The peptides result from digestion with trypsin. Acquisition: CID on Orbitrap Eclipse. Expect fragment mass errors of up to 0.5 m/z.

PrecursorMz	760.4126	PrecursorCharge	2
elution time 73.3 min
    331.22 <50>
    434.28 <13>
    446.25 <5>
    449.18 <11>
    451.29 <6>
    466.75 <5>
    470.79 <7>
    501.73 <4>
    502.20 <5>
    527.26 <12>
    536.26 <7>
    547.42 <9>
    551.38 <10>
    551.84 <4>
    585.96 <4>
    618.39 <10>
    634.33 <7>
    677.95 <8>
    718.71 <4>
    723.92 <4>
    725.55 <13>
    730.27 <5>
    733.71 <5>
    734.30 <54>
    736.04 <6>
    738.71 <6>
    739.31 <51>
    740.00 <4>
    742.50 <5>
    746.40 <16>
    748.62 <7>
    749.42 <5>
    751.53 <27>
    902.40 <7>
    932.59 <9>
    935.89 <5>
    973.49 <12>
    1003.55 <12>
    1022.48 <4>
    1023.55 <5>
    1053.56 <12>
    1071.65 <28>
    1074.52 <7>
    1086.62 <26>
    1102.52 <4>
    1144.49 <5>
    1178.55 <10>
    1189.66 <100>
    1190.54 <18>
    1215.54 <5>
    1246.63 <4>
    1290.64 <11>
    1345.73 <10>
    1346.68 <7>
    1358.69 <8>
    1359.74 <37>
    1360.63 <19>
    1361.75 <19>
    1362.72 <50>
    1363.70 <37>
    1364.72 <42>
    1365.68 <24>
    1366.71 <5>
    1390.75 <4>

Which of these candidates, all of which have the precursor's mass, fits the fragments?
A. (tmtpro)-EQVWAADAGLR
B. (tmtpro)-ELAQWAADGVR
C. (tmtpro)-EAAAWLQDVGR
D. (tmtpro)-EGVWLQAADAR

Answer B: (tmtpro)-ELAQWAADGVR. b and y ion matches: 3 for A, 16 for B, 7 for C and 3 for D.

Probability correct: 0.99
Fragment matches: 331.22 is y3; 446.25 is y4; 902.40 is y8; 973.49 is y9; 1086.62 is y10; 434.28 is b1; 547.42 is b2; 618.39 is b3; 746.40 is b4; 932.59 is b5; 1003.55 is b6; 1074.52 is b7; 1189.66 is b8; 1246.63 is b9; 1345.73 is b10; 751.53 is parent-18^2; 1190.54 is b8+i; 1346.68 is b10+i